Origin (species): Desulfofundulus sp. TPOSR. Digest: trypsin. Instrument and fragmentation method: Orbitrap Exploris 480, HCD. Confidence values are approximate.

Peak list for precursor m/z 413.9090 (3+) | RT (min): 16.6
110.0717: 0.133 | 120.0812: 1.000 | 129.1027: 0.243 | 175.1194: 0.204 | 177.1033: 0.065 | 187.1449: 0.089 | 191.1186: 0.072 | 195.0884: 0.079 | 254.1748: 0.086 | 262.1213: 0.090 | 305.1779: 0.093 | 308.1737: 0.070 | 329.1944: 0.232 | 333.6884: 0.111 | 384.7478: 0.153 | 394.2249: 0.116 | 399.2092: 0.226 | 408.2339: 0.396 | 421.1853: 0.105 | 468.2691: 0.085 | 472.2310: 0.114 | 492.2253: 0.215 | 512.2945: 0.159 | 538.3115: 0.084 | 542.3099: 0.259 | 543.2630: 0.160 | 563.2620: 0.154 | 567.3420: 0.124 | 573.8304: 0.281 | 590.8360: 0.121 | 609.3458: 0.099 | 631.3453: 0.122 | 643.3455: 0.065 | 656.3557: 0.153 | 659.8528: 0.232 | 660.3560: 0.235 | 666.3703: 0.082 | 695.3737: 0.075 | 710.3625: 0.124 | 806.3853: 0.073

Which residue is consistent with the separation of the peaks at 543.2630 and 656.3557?
Between the peaks lies a gap of 113.0927, matching leucine or isoleucine (L/I), for which the residue mass is 113.0841.

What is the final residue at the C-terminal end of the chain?
Arginine (R).

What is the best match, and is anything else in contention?
1. RWEALVRPGR	0.99

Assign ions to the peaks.
175.1194 → y1
329.1944 → y3
384.7478 → y7 2+
408.2339 → parent-NH3 3+
468.2691 → y4-NH3
472.2310 → b3
542.3099 → y9 2+
543.2630 → b4
567.3420 → y5-NH3
656.3557 → b5
Further peaks fit a co-eluting peptide: HGLKVTLVDKAAMDR (4+, m/z 414.23): b2 195.0884, b3 308.1737, y3 421.1853, y4 492.2253, y5 563.2620, y7 806.3853